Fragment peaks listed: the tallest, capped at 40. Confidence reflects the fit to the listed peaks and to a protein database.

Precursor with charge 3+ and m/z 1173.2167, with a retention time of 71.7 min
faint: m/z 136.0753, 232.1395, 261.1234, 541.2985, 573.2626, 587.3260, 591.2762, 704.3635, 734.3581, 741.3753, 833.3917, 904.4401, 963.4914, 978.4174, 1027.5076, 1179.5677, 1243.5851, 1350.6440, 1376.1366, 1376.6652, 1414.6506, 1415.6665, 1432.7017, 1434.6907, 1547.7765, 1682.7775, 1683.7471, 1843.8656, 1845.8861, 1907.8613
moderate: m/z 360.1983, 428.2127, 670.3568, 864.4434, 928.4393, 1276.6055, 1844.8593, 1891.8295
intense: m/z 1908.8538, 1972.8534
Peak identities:
* 232.1395 = y2 +GR
* 360.1983 = y4 +GA
* 587.3260 = y6 +NI
* 734.3581 = y7 +M(ox)
* 928.4393 = y9 +GH
* 1027.5076 = y10 +V
* 1243.5851 = y12 +SE
* 1414.6506 = y14 +GN
* 1972.8534 = y19
* 261.1234 = b2 +YP
* 591.2762 = b5 +TTQ
* 704.3635 = b6 +I
* 904.4401 = b8 +EA
* 1276.6055 = b12
* 1432.7017 = b14 +VG
* 864.4434 = y9-CH4SO
* 1350.6440 = y14-CH4SO
* 1908.8538 = y19-CH4SO
* 978.4174 = y19-NH3^2
* 573.2626 = b5-H2O
* 1415.6665 = b14-NH3
* 428.2127 = internal PTTQ
* 541.2985 = internal PTTQI
* 136.0753 = immonium Y
Best match: YPTTQIEASGLDVGLPEGQM(ox)GNSEVGHM(ox)NIGAGR
P(correct): 90%
PTMs: oxidation on M20 and oxidation on M28
Calculated mass: 3516.6249 Da
Explained intensity: 70%
Cleavages seen: 15 of 33
Protein match: 2,3-bisphosphoglycerate-independent phosphoglycerate mutase (gpmI, P64269)
Organism: Staphylococcus aureus
Order taken from the database: Y1-P2, T3-Q5, E7-A8, S9-D12, V13-G14, P16-M20, G21-N22, S23-E24, G26-H27, N29-I30, G31-A32, G33-R34

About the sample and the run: Derived from Staphylococcus aureus. Cleavage enzyme: trypsin. Acquisition instrument: Orbitrap Fusion Lumos.